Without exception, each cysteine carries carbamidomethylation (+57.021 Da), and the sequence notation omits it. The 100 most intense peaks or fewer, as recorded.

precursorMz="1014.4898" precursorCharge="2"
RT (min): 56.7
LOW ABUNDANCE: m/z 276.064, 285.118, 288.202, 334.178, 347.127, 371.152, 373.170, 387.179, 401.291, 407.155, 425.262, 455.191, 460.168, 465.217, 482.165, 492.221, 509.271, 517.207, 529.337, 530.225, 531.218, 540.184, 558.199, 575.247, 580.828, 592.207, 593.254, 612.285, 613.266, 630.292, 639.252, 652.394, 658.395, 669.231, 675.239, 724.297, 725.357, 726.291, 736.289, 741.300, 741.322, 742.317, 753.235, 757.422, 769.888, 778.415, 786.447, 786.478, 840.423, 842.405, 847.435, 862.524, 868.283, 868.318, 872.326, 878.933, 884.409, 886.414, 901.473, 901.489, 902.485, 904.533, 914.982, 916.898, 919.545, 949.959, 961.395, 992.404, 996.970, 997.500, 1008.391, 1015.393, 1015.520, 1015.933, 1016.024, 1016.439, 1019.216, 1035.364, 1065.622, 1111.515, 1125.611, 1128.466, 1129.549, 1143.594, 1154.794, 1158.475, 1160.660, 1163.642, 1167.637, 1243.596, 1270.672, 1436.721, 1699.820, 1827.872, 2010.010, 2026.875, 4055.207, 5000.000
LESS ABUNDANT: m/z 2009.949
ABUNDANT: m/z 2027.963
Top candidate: EAGAYTCDPSGGPLNLLHR - 0.90
Monoisotopic mass: 2026.9531 Da; Precursor error: +5.9 ppm; Share of listed intensity explained: 64%; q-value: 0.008; Order not shown by the fragments: G3-A4, Y5-T6, C7-D8, P9-G11, P13-L14, N15-L16, L17-R19
Explained peaks: 2027.963 -> p; 1160.660 -> y11; 868.318 -> b8; 1827.872 -> y17; 862.524 -> y7; 575.247 -> b6-H2O; 1699.820 -> y15; 919.545 -> y8; 425.262 -> y3; 593.254 -> b6; 580.828 -> y11++; 652.394 -> y5; 949.959 -> y18++

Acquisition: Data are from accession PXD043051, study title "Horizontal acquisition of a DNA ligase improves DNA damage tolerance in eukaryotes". Source species: Adineta vaga. The sample: material: whole animal soluble protein extract. Digestion enzyme: trypsin. Spectra were acquired on timsTOF Pro.